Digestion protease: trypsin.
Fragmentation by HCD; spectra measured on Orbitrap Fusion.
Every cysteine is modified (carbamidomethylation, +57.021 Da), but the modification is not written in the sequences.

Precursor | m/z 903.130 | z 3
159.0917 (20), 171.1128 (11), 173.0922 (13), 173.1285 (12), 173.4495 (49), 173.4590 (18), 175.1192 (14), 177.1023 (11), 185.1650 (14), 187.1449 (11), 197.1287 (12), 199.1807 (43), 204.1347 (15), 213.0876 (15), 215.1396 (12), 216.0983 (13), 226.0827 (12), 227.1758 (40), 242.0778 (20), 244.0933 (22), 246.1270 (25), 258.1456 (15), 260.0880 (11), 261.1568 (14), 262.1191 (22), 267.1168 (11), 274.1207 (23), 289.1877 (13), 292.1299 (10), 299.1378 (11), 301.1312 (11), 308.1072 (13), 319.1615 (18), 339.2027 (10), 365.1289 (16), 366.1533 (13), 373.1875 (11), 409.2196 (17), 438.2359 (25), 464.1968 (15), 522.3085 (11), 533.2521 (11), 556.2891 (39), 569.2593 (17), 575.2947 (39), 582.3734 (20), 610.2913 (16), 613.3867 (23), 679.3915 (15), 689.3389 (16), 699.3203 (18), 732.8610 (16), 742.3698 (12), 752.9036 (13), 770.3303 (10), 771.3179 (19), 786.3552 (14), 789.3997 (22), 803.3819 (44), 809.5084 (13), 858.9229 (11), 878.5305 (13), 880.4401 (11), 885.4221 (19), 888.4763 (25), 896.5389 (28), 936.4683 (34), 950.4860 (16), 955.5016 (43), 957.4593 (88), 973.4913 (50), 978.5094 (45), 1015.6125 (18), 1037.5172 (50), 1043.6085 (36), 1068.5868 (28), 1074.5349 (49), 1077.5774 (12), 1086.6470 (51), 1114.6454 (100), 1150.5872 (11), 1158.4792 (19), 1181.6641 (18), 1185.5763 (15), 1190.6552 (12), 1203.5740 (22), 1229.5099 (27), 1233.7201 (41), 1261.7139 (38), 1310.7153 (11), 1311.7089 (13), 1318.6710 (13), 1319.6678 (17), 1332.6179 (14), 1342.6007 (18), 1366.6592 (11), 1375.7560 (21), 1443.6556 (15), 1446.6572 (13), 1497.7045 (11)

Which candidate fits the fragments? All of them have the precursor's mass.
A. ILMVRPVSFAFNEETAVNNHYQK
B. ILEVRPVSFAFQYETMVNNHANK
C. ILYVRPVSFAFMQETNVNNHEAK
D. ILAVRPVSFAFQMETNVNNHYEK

A, sequence ILMVRPVSFAFNEETAVNNHYQK. The number of matched b and y ions is 19 for A, 2 for B, 1 for C and 1 for D.

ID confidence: 99%
Assigned peaks:
- a_2, 199.1807
- b_2, 227.1758
- y_2-17, 258.1456
- internal NNH, 366.1533
- y_3, 438.2359
- b_9(2+), 522.3085
- y_4, 575.2947
- b_5, 613.3867
- y_5, 689.3389
- b_13(2+), 752.9036
- y_6-17, 786.3552
- y_6, 803.3819
- b_7, 809.5084
- b_8-18, 878.5305
- y_7-17, 885.4221
- b_8, 896.5389
- y_8, 973.4913
- a_9, 1015.6125
- b_9, 1043.6085
- y_9, 1074.5349
- a_10, 1086.6470
- b_10, 1114.6454
- y_10-18, 1185.5763
- y_10, 1203.5740
- a_11, 1233.7201
- b_11, 1261.7139
- y_11, 1332.6179
- b_12, 1375.7560
- y_12, 1446.6572